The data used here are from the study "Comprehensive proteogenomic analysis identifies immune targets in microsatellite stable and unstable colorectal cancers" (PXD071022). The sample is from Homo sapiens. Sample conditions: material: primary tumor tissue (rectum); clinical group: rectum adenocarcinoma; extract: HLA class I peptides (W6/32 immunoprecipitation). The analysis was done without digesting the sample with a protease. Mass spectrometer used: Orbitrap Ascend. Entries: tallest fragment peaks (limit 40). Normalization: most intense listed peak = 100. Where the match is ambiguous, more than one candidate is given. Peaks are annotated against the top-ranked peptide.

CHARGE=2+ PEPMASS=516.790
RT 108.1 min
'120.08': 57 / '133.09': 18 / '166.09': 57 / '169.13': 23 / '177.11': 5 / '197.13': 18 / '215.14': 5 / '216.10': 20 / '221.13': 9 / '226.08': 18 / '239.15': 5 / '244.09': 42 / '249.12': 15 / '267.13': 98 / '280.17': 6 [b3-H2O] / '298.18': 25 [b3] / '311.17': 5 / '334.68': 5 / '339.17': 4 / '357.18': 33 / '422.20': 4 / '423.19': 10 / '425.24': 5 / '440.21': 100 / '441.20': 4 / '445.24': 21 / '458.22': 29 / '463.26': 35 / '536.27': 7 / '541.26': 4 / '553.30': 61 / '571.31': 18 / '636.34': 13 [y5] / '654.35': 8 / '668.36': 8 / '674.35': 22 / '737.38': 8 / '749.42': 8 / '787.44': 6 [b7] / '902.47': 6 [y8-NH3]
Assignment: IPSVYINNI
Reliability: high
Alternatives: none close
Cleavages seen: 3 of 8 | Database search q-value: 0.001 | Organism: Homo sapiens
Probably mixed in: NEITIPVTF [z=2] - 166.09 [y1], 244.09 [b2], 267.13 [y2], 357.18 [b3], 458.22 [b4], 463.26 [y4], 571.31 [b5], 668.36 [b6]